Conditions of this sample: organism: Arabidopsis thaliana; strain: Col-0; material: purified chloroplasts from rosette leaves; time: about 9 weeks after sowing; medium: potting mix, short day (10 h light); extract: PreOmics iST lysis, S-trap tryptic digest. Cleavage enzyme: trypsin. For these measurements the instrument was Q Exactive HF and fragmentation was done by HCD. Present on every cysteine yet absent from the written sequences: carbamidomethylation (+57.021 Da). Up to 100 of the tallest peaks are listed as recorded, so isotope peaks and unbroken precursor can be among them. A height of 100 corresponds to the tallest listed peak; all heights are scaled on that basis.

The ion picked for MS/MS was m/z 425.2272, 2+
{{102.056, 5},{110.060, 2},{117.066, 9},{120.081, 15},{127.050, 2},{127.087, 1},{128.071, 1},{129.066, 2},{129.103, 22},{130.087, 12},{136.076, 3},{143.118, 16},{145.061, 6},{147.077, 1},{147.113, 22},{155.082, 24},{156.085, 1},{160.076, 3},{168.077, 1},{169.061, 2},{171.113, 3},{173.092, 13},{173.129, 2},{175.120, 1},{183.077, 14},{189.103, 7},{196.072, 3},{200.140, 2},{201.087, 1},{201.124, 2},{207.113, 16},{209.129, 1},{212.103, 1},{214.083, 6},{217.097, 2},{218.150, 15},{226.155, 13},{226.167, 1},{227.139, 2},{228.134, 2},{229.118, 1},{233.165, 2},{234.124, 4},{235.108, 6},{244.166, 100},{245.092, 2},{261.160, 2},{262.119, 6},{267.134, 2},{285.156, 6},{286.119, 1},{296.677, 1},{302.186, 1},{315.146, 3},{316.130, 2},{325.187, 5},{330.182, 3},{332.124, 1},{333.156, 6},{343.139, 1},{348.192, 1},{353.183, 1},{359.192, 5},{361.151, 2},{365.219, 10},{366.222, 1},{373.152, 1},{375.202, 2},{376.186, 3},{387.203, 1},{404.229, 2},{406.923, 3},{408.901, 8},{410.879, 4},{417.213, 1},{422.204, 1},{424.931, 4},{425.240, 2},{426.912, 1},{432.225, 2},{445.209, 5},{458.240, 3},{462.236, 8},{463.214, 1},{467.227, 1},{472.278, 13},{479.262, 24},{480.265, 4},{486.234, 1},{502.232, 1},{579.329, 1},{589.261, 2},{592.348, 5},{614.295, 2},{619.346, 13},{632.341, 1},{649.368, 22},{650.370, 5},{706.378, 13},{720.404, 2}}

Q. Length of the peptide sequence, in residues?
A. It contains 8 residues.

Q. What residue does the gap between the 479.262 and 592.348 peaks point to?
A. Here the gap is 113.086, a match for leucine or isoleucine (L/I) with its residue mass of 113.084.

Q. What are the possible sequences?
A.
- EAGLNFAK 0.99

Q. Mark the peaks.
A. 102.056 a1, 120.081 imm. F, 129.103 y1-H2O, 130.087 y1-NH3, 147.113 y1, 173.092 a2, 183.077 b2-H2O, 200.140 y2-H2O, 201.087 b2, 201.124 y2-NH3, 218.150 y2, 285.156 internal GLN, 296.677 y5(2+), 325.187 y6(2+), 333.156 internal NFA, 348.192 y3-NH3, 353.183 b4-H2O, 365.219 y3, 366.222 y3 iso1, 375.202 internal LNF, 432.225 internal GLNF, 462.236 y4-NH3, 467.227 b5-H2O, 479.262 y4, 480.265 y4 iso1, 592.348 y5, 614.295 b6-H2O, 632.341 y6-NH3, 649.368 y6, 650.370 y6 iso1, 720.404 y7
Further peaks fit a co-eluting peptide: GSSFLDPK [z=2] - 145.061 b2, 244.166 y2, 359.192 y3, 472.278 y4, 619.346 y5, 706.378 y6